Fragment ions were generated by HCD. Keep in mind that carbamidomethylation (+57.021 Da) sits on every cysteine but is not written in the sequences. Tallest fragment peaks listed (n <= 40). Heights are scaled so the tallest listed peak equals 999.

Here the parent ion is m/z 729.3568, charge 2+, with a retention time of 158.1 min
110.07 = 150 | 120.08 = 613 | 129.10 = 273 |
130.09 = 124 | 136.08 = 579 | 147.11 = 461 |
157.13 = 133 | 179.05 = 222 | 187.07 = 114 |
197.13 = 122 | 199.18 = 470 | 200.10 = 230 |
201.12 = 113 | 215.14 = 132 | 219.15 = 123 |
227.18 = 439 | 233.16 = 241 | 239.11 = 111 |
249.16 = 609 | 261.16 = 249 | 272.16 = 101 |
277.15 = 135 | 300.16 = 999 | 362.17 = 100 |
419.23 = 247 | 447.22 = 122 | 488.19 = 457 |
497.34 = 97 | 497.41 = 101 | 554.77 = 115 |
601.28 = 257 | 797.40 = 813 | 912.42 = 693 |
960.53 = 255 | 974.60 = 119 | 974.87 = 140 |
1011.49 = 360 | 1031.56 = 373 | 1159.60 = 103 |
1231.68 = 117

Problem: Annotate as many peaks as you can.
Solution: y1 +C 179.05, y4 +HTA 488.19, y5 +L 601.28, y7 +PV 797.40, y8 +D 912.42, y9 +V 1011.49, b2 +AD 187.07, b3 +I 300.16, b4 +F 447.22, a3 272.16, a4 419.23, internal PV 197.13, internal IF-28 233.16, internal HT 239.11, internal IF 261.16, internal FVD 362.17, immonium H 110.07, immonium F 120.08

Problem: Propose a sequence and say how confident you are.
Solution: ADIFVDPVLHTAC
Confidence: almost certain
Runners-up: none in contention

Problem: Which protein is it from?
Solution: Golgi apparatus protein 1 (GLG1, Q92896), residues 1059 to 1071.